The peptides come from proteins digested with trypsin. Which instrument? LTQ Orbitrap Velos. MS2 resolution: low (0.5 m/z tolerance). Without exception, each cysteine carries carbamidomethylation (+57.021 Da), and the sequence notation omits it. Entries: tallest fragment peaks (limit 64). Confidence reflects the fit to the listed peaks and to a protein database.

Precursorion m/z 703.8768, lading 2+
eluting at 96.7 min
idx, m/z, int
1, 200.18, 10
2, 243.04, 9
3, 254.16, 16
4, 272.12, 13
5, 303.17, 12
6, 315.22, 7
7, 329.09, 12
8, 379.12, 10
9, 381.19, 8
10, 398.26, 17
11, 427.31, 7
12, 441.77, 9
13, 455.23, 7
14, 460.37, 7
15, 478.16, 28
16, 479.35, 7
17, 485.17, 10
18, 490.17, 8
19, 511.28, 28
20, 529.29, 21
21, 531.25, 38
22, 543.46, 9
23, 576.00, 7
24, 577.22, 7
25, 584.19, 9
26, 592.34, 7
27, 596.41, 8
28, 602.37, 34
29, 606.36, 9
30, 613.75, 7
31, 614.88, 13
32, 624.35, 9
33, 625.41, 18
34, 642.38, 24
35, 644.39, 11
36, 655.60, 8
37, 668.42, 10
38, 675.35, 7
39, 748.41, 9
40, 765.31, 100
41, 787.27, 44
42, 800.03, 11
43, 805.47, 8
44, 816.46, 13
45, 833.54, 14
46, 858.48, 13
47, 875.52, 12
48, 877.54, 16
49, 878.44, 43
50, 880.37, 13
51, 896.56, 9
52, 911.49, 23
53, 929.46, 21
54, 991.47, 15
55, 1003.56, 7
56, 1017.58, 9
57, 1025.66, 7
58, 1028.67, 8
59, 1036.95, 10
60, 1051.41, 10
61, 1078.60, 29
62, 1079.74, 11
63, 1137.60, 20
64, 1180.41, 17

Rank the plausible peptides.
TNISLIYANNQR
Confidence: high

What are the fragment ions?
- y_6, 765.31
- y_7, 878.44
- y_4, 531.25
- y_5, 602.37
- y_9, 1078.60
- b_5-18, 511.28
- b_6, 642.38
- b_5, 529.29
- b_6-17, 625.41
- b_4-18, 398.26
- y_8, 991.47
- b_8-18, 858.48
- b_3, 329.09
- y_2, 303.17
- y_9 13C, 1079.74
- y_5-18, 584.19
- b_6-18, 624.35
- y_10(2+), 596.41
- b_7, 805.47

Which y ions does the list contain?
y2, y4, y5, y6, y7, y8, y9 and y10.

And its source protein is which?
NADH-cytochrome b5 reductase (CGC20_29920, A0A504Y176), residues 184 to 195; it is shared, with other genes numbering 1.

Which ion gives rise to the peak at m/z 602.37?
m/z 602.37 corresponds to y_5, i.e. the last 5 residues (ANNQR), charge 1+.

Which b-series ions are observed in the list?
b3, b5, b6 and b7.